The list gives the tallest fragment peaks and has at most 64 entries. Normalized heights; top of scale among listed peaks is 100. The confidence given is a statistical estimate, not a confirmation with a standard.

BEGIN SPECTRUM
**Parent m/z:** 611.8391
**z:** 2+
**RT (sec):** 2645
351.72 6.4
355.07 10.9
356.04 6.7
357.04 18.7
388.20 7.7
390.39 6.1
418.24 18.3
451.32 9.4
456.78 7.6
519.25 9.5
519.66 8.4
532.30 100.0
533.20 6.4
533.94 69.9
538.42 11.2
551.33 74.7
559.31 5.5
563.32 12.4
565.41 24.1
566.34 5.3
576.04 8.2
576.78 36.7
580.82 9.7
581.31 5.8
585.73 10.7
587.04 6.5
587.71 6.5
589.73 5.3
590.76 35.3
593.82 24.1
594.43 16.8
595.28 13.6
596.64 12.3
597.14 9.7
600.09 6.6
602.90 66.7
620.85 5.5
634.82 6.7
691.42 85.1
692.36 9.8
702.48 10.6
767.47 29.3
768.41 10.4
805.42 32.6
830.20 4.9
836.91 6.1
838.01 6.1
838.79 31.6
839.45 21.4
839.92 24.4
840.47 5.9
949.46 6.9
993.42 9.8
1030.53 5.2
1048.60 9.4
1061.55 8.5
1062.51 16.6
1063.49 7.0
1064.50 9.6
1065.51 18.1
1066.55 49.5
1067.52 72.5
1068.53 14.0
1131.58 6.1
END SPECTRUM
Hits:
* [TMTpro]-LGTDGGGSVR, low, 50%
* [TMTpro]-IGTDGGGSVR, low, 50%
Precursor neutral mass: 1221.664 Da
Peak assignments (first sequence):
- 390.39: a(1)
- 418.24: y(4) or b(1)
- 532.30: y(6)
- 533.20: y(6) M+1
- 559.31: b(3)-NH3
- 602.90: p-H2O^2
- 691.42: b(4)
- 692.36: b(4) M+1
- 805.42: y(9)
- 949.46: b(8)
- 1030.53: b(9)-H2O
- 1048.60: b(9)

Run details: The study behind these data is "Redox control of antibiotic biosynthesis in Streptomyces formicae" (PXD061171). The sample under study is from Streptomyces formicae. Recorded for this sample: material: whole-cell biomass; medium: SFM agar; time: 5 days growth. The proteins had been digested by trypsin. These are CID spectra acquired on Orbitrap Eclipse. The fragment scans are low resolution (about ±0.5 m/z).